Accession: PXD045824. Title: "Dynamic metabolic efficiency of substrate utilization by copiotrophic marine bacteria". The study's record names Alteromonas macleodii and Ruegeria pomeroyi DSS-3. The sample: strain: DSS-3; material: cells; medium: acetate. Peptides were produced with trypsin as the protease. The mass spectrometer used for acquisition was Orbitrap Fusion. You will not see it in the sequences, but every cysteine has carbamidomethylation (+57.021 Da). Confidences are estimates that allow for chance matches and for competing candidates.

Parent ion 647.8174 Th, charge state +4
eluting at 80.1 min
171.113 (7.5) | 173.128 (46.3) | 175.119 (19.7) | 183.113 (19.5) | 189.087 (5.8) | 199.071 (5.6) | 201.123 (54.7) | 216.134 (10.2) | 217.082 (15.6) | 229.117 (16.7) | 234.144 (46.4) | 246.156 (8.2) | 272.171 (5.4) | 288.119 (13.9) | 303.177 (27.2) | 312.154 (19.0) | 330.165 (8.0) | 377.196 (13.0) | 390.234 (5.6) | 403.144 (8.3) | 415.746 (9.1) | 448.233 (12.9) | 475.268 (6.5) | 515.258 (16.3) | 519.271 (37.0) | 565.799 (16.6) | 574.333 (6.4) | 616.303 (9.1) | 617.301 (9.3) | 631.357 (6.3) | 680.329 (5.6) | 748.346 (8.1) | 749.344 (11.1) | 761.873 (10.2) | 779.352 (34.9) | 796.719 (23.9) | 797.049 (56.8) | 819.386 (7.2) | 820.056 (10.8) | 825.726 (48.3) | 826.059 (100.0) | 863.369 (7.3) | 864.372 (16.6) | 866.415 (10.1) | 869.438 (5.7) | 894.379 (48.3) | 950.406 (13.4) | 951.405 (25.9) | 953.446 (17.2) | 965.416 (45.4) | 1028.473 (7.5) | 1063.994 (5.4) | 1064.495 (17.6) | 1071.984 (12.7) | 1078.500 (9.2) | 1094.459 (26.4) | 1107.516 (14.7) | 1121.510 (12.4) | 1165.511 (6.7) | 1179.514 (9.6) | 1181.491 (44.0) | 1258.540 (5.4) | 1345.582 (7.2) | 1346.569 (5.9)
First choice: ISGYGRFGLDYNDANDRAVNGVSK (possible, 45%) / LSGYGRFGLDYNDANDRAVNGVSK (possible, 45%)
The sequence fits with Ile and with Leu.
Peak assignments (top candidate):
171.113 (7.5) = unknown | 173.128 (46.3) = a(2) | 175.119 (19.7) = unknown | 183.113 (19.5) = b(2)-H2O | 189.087 (5.8) = unknown | 199.071 (5.6) = unknown | 201.123 (54.7) = b(2) | 216.134 (10.2) = y(2)-H2O | 217.082 (15.6) = unknown | 229.117 (16.7) = unknown | 234.144 (46.4) = y(2) | 246.156 (8.2) = unknown | 272.171 (5.4) = unknown | 288.119 (13.9) = unknown | 303.177 (27.2) = unknown | 312.154 (19.0) = unknown | 330.165 (8.0) = unknown | 377.196 (13.0) = unknown | 390.234 (5.6) = y(4) | 403.144 (8.3) = unknown | 415.746 (9.1) = y(8)++ | 448.233 (12.9) = unknown | 475.268 (6.5) = unknown | 515.258 (16.3) = unknown | 519.271 (37.0) = unknown | 565.799 (16.6) = y(11)++ | 574.333 (6.4) = unknown | 616.303 (9.1) = unknown | 617.301 (9.3) = b(6)-NH3 | 631.357 (6.3) = unknown | 680.329 (5.6) = y(13)++ | 748.346 (8.1) = unknown | 749.344 (11.1) = unknown | 761.873 (10.2) = y(14)++ | 779.352 (34.9) = unknown | 796.719 (23.9) = y(22)+++ | 797.049 (56.8) = y(22)+++ isotope | 819.386 (7.2) = y(15)++ | 820.056 (10.8) = unknown | 825.726 (48.3) = y(23)+++ | 826.059 (100.0) = y(23)+++ isotope | 863.369 (7.3) = unknown | 864.372 (16.6) = unknown | 866.415 (10.1) = unknown | 869.438 (5.7) = unknown | 894.379 (48.3) = unknown | 950.406 (13.4) = unknown | 951.405 (25.9) = unknown | 953.446 (17.2) = unknown | 965.416 (45.4) = unknown | 1028.473 (7.5) = unknown | 1063.994 (5.4) = unknown | 1064.495 (17.6) = unknown | 1071.984 (12.7) = unknown | 1078.500 (9.2) = unknown | 1094.459 (26.4) = unknown | 1107.516 (14.7) = unknown | 1121.510 (12.4) = unknown | 1165.511 (6.7) = unknown | 1179.514 (9.6) = unknown | 1181.491 (44.0) = unknown | 1258.540 (5.4) = unknown | 1345.582 (7.2) = unknown | 1346.569 (5.9) = unknown
Another precursor seems to contribute: ISEADMEAAMAR [z=2] - y(1) 175.119, y(2) 246.156, b(3) 330.165, y(3) 377.196, y(4) 448.233, y(5) 519.271, y(7) 779.352, y(8) 894.379, y(9) 965.416, y(10) 1094.459, y(11) 1181.491